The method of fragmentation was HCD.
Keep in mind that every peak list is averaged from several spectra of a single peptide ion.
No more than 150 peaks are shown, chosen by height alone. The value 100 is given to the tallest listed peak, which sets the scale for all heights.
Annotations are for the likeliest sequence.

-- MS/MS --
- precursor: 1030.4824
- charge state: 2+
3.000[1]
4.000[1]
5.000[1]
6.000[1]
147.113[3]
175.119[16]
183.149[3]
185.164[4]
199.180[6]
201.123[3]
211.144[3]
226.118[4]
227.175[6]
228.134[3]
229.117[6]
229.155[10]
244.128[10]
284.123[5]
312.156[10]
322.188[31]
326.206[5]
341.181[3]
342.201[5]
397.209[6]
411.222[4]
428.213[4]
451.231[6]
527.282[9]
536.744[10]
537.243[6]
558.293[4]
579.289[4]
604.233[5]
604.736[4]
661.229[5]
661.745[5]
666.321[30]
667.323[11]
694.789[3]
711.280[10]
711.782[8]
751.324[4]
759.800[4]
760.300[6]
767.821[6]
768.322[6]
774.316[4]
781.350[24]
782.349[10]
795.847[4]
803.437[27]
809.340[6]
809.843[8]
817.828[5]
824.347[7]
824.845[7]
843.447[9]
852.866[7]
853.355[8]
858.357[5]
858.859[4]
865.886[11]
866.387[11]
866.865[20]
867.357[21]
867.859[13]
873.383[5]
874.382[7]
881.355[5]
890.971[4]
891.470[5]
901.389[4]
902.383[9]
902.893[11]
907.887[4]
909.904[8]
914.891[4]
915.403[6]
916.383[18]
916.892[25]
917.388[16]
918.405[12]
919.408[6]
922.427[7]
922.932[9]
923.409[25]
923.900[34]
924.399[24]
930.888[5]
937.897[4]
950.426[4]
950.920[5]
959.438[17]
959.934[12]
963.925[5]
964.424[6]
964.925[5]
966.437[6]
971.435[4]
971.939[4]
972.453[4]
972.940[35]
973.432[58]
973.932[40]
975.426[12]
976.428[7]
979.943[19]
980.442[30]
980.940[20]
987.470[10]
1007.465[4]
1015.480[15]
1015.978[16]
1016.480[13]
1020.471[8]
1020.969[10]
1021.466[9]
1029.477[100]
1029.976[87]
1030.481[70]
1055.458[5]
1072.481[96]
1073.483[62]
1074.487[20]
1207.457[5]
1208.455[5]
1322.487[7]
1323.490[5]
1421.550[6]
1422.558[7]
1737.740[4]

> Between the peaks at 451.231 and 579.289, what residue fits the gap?
Taking the difference yields 128.058, in agreement with glutamine (Q), residue mass 128.059.

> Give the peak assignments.
175.119: y1, 322.188: y2, 342.201: int EVL, 451.231: y3, 536.744: y9++, 537.243: y9++ isotope, 558.293: b5, 579.289: y4, 666.321: y5, 667.323: y5 isotope, 781.350: y6, 782.349: y6 isotope, 901.389: y7-NH3, 918.405: y7, 919.408: y7 isotope, 922.427: y16++, 922.932: y16++ isotope, 975.426: y8, 976.428: y8 isotope, 1030.481: p++, 1055.458: y9-NH3, 1072.481: y9, 1073.483: y9 isotope, 1074.487: y9 2nd isotope

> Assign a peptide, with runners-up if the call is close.
#1 LCEVLIVDCPGHDSQEFR, probability 0.99